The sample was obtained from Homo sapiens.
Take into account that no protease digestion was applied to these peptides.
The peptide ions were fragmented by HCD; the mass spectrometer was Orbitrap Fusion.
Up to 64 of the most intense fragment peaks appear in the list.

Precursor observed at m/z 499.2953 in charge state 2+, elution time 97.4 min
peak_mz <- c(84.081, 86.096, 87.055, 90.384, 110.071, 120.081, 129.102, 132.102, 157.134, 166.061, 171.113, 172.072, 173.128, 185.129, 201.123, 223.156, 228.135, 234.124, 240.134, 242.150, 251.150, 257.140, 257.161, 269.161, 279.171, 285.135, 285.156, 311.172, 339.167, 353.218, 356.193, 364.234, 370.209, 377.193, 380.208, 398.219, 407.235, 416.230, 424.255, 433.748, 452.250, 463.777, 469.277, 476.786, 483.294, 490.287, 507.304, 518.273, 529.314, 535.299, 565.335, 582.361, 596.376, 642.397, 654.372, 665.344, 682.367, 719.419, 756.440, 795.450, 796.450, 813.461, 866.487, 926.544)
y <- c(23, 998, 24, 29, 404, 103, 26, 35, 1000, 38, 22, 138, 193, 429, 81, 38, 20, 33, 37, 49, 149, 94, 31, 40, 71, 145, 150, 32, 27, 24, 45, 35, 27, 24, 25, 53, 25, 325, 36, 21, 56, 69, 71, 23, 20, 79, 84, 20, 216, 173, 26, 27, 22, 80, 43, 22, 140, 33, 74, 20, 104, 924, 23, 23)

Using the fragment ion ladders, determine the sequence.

Taking the precursor at m/z 499.2953 with its charge of 2+, we get a neutral mass of 996.576 Da.

The y series goes from the C-terminus, and its starting value is water plus a proton (19.018):
y1 132.102: +113.084 = L/I
y2 279.171: +147.069 = F
y3 416.230: +137.059 = H
y4 529.314: +113.084 = L/I
y5 642.397: +113.083 = L/I
y6 756.440: +114.043 = N
y7 813.461: +57.021 = G
y8 926.544: +113.083 = L/I
Taking the last y ion from MH+ leaves 71.04 = A

b series read N-terminus first; origin at a proton (1.007):
b2 185.129: +184.122 = perhaps A + L/I (order unknown)
b3 242.150: +57.021 = G
b4 356.193: +114.043 = N
b5 469.277: +113.084 = L/I
b6 582.361: +113.084 = L/I
b7 719.419: +137.058 = H
b8 866.487: +147.068 = F
Last b -> MH+ - H2O (whole peptide): 113.09 = L/I

The matched peptide reads ALGNLLHFL and has a calculated mass of 996.576 Da. The steps do not tell L from I, so the letters chosen there are not shown by the ladders.

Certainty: very high, 99%
Peak annotations:
- 132.102: y1
- 279.171: y2
- 416.230: y3
- 529.314: y4
- 642.397: y5
- 756.440: y6
- 813.461: y7
- 407.235: y7(2+)
- 926.544: y8
- 463.777: y8(2+)
- 185.129: b2
- 242.150: b3
- 356.193: b4
- 469.277: b5
- 582.361: b6
- 719.419: b7
- 866.487: b8
- 433.748: b8(2+)
- 398.219: y3-H2O
- 370.209: y6-NH3(2+)
- 339.167: b4-NH3
- 452.250: b5-NH3
- 565.335: b6-NH3
- 157.134: a2
- 490.287: precursor-H2O(2+)
- 171.113: internal-LG
- 172.072: internal-GN
- 223.156: internal-LH-CO
- 228.135: internal-NL
- 251.150: internal-LH
- 257.140: internal-HF-CO
- 285.135: internal-HF
- 285.156: internal-LGN
- 364.234: internal-LLH
- 86.096: imm(L/I)
- 87.055: imm(N)
- 110.071: imm(H)
- 120.081: imm(F)